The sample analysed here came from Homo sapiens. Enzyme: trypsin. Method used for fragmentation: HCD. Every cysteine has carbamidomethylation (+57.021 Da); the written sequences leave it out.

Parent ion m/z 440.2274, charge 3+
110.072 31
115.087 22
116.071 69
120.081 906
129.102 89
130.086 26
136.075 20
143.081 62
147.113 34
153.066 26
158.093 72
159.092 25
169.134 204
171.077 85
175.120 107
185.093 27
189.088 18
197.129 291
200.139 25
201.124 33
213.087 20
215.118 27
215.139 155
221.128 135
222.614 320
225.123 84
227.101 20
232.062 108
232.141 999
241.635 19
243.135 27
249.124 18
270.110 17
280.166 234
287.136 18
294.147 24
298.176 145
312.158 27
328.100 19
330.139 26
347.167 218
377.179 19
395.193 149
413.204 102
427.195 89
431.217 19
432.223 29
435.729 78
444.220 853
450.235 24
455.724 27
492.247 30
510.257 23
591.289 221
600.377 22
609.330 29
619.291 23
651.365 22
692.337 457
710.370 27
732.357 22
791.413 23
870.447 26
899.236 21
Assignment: ELSTPVTFPDGR
Probability: 0.99
Mods: none
Chemical formula: C58H91N15O20
Calculated monoisotopic mass: 1317.6565 Da
Error: +2.9 ppm
Explained intensity: 85%
Backbone bonds with an ion: 9 of 11
Measured neutral mass: 1317.660 Da
Explained peaks:
m/z 120.081: imm F
m/z 158.093: y1-NH3
m/z 169.134: int PV-CO
m/z 171.077: int ST-H2O
m/z 175.120: y1
m/z 185.093: int PD-CO
m/z 189.088: int ST
m/z 197.129: int PV
m/z 201.124: int LS
m/z 213.087: int PD
m/z 215.139: a2
m/z 221.128: int TF-CO
m/z 222.614: y4²⁺
m/z 225.123: b2-H2O
m/z 232.141: y2
m/z 243.135: b2
m/z 249.124: int TF
m/z 270.110: int PDG
m/z 280.166: int TPV-H2O
m/z 298.176: int TPV
m/z 312.158: b3-H2O
m/z 330.139: y3-NH3
m/z 347.167: y3
m/z 413.204: b4-H2O
m/z 427.195: y4-NH3
m/z 431.217: b4
m/z 435.729: y8-H2O²⁺
m/z 444.220: y4
m/z 510.257: b5-H2O
m/z 591.289: y5
m/z 609.330: b6-H2O
m/z 692.337: y6
m/z 710.370: b7-H2O
m/z 791.413: y7
m/z 870.447: y8-H2O